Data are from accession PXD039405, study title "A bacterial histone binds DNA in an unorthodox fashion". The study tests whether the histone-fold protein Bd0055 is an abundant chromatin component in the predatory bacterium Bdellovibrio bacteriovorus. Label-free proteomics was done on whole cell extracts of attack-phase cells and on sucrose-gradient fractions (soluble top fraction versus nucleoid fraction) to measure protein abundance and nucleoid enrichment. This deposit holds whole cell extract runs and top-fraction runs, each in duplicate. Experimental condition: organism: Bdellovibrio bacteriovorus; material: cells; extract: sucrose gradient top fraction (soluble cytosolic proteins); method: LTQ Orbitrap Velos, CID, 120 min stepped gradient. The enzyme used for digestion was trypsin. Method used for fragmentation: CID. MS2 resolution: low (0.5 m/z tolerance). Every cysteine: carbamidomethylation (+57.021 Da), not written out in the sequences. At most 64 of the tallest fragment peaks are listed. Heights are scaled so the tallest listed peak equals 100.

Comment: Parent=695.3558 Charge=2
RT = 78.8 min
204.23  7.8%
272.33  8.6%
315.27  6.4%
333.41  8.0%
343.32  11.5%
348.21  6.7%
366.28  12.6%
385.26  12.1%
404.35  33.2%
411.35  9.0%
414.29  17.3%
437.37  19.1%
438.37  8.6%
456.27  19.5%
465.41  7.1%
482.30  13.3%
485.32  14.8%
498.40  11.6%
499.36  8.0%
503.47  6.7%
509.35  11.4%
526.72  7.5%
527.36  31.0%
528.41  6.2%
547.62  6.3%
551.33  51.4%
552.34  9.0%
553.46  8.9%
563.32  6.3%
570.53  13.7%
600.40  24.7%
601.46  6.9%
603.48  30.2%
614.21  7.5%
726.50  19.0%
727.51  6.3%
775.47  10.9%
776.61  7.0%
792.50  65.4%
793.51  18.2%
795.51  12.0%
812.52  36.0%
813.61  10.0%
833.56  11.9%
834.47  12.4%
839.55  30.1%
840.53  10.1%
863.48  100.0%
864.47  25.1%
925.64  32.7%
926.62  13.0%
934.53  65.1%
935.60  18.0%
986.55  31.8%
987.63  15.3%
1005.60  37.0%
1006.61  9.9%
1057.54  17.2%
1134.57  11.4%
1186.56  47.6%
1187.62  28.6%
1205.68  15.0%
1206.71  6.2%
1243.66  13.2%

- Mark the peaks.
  {"y2": 204.23, "y3": 333.41, "y4": 404.35, "y5": 551.33, "y7": 792.50, "y8": 863.48, "y9": 934.53, "y10": 1005.60, "y10^2+": 503.47, "y11": 1134.57, "y12": 1205.68, "y12^2+": 603.48, "b4": 385.26, "b5": 456.27, "b6": 527.36, "b8": 726.50, "b9": 839.55, "b10": 986.55, "b11": 1057.54, "b12": 1186.56, "b13": 1243.66, "y3-H2O": 315.27, "y7-NH3": 775.47, "b6-H2O": 509.35, "b6 isotope": 528.41, "y5 isotope": 552.34, "b8 isotope": 727.51, "y7-NH3 isotope": 776.61, "y7 isotope": 793.51, "b9 isotope": 840.53, "y8 isotope": 864.47, "y9 isotope": 935.60, "b10 isotope": 987.63, "y10 isotope": 1006.61, "y12 isotope": 1206.71}

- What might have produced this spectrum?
  AIAEAAAQLM[Oxidation]AEGK
Probability: 0.99
Alternative assignments: none close

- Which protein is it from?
  Pyruvate, phosphate dikinase (B9G79_12955, A0A1Z3NAB0, Bdellovibrio bacteriovorus), residues 710 to 723.

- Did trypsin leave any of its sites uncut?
  No site was missed.

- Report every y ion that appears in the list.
  y2, y3, y4, y5, y7, y8, y9, y10, y11 and y12.

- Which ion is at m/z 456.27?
  The signal at m/z 456.27 corresponds to b5, namely the first 5 residues (AIAEA), charge 1+.